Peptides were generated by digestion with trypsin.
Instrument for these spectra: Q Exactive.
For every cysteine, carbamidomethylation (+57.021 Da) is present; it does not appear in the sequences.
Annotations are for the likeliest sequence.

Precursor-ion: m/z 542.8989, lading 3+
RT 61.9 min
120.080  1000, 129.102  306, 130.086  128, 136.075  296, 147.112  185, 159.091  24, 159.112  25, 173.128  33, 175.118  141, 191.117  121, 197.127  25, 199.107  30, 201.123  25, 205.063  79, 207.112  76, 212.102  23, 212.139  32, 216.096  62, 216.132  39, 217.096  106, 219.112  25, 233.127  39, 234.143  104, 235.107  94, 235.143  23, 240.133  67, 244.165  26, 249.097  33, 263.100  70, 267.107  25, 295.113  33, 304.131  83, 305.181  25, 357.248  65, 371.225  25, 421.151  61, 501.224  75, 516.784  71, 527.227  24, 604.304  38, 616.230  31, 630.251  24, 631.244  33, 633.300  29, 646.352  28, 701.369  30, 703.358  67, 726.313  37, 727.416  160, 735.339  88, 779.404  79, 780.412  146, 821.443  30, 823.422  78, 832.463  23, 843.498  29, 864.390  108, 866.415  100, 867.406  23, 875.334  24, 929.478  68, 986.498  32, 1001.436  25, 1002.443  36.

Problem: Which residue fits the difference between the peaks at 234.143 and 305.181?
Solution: A gap of 71.038 fits alanine (A), residue mass 71.037.

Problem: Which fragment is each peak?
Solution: 147.112 is y1 +K | 234.143 is y2 +S | 305.181 is y3 +A | 604.304 is y6 +NAN | 735.339 is y7 +M | 864.390 is y8 +E | 1001.436 is y9 +H | 501.224 is y9 2+ | 263.100 is b2 +FD | 129.102 is y1-H2O | 130.086 is y1-NH3 | 216.132 is y2-H2O | 235.107 is a2 | 120.080 is F immonium

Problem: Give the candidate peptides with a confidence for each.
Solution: FDSFEHEMNANASK (prob. 99%)